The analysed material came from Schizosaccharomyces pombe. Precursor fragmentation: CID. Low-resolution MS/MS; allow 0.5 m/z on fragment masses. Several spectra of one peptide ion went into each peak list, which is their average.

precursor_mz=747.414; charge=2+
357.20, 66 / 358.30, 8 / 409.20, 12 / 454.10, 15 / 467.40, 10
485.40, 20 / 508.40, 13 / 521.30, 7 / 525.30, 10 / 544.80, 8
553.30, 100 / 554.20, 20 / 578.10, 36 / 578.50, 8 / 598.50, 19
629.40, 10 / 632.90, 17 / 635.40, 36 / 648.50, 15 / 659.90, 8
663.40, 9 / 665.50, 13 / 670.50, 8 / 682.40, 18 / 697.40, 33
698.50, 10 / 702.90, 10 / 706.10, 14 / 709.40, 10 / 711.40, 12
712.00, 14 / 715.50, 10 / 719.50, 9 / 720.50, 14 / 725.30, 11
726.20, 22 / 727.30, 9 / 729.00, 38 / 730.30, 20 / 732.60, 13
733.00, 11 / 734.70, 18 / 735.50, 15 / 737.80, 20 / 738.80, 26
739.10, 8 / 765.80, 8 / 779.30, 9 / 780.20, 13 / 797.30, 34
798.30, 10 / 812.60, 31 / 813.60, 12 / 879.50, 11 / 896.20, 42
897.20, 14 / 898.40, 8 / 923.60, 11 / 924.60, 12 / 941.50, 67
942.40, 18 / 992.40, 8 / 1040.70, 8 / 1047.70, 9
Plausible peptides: {"Q[Gln->pyro-Glu]LDNVEDVLKPLK": "near certain, 99%"}
PTMs: cyclisation to pyroglutamate on Q1
Bond coverage: 9 of 12
Stretches of unproven order: Q1-L2, P11-K13
Marked peaks: 357.20 (y3 +PLK), 485.40 (y4 +K), 598.50 (y5 +L), 697.40 (y6 +V), 812.60 (y7 +D), 941.50 (y8 +E), 1040.70 (y9 +V), 521.30 (y9^2), 578.10 (y10^2 +N), 635.40 (y11^2 +D), 454.10 (b4), 553.30 (b5 +V), 682.40 (b6 +E), 797.30 (b7 +D), 896.20 (b8 +V), 467.40 (y4-H2O), 779.30 (b7-H2O), 780.20 (b7-NH3), 992.40 (b9-NH3), 525.30 (a5), 358.30 (y3+i), 554.20 (b5+i), 698.50 (y6+i), 798.30 (b7+i), 813.60 (y7+i), 897.20 (b8+i), 942.40 (y8+i)